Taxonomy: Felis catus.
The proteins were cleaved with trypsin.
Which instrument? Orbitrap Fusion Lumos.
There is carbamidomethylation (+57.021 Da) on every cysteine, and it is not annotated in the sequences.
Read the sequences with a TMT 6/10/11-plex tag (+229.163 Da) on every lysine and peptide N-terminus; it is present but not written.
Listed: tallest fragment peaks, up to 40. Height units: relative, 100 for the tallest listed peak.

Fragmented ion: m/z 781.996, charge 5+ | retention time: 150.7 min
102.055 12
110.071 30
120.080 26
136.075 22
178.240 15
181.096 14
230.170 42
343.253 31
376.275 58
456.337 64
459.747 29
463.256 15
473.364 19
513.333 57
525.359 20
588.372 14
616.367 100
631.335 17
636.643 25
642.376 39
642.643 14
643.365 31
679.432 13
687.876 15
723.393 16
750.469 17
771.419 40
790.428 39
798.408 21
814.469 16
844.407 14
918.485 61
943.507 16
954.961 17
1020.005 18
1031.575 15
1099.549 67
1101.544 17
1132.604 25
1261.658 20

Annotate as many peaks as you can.
y1	376.275
y2	513.333
y3	642.376
y4	771.419
y5	918.485
y5^2+	459.747
y6	1031.575
y8	1261.658
y8^2+	631.335
y9^2+	687.876
y10^2+	723.393
b1	343.253
b2	456.337
b3	616.367
b5	814.469
b6	943.507
b12^2+	844.407
b14^3+	642.643
b15^2+	1020.005
b16^2+	1101.544
a3	588.372
immonium E	102.055
immonium H	110.071
immonium F	120.080
immonium Y	136.075
tag ion	230.170

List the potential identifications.
1. ILCPTEEEVSHYHTLYMQALETLFEEHK, firm

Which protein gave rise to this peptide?
Acyltransferase (MOGAT3, A0ABI7W8V4), residues 299 to 326.

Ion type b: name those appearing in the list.
b1, b2, b3, b5, b6, b12, b14, b15 and b16.

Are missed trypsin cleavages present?
None were missed.